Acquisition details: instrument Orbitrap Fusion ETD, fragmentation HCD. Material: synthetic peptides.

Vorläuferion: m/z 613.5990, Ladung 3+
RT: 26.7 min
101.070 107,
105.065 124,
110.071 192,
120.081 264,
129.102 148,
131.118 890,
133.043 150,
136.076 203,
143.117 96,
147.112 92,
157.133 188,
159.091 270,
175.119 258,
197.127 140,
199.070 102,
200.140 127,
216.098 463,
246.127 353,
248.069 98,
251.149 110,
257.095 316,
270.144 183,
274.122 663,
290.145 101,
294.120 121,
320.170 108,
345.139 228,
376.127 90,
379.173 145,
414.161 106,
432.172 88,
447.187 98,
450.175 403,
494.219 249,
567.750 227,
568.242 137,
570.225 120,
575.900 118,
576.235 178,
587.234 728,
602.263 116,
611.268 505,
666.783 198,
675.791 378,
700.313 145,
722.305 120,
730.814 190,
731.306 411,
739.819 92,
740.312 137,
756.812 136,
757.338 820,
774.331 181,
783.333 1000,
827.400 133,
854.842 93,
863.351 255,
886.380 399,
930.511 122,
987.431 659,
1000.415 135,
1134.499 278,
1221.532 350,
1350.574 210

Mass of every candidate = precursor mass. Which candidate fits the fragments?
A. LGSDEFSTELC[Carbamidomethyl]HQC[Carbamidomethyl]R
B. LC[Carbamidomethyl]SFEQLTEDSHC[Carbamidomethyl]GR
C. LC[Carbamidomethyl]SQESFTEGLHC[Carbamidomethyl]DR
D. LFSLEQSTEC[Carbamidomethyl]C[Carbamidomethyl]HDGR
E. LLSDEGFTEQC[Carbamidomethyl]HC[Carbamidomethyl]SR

The answer is C, LC[Carbamidomethyl]SQESFTEGLHC[Carbamidomethyl]DR. Ion matches (b and y): 2 for A, 6 for B, 21 for C, 2 for D and 2 for E.

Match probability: 0.99
Annotated peaks: 783.333: y13++, 757.338: y6, 587.234: y4, 274.122: b2, 987.431: y8, 611.268: y10++, 216.098: int. SQ, 731.306: y12-NH3++, 450.175: y3, 886.380: y7, 675.791: y11++, 246.127: a2, 1221.532: y10, 1134.499: y9, 120.081: Imm-F, 175.119: y1, 863.351: y14++, 494.219: y8++, 345.139: int. SQE, 567.750: y9++, 1350.574: y11, 666.783: y11-H2O++, 110.071: Imm-H, 730.814: y12-H2O++, 774.331: y13-H2O++, 576.235: y14+++ 13C, 133.043: Imm-C(cam), 379.173: y6++, 700.313: y5, 568.242: y9++ 13C, 740.312: y6-NH3, 294.120: y4++, 575.900: y14+++, 602.263: y10-H2O++, 251.149: int. LH, 101.070: Imm-Q, 290.145: y2, 248.069: int. C[Carbamidomethyl]S, 854.842: y14-NH3++, 739.819: y12++, 376.127: int. C[Carbamidomethyl]SQ, 432.172: y3-H2O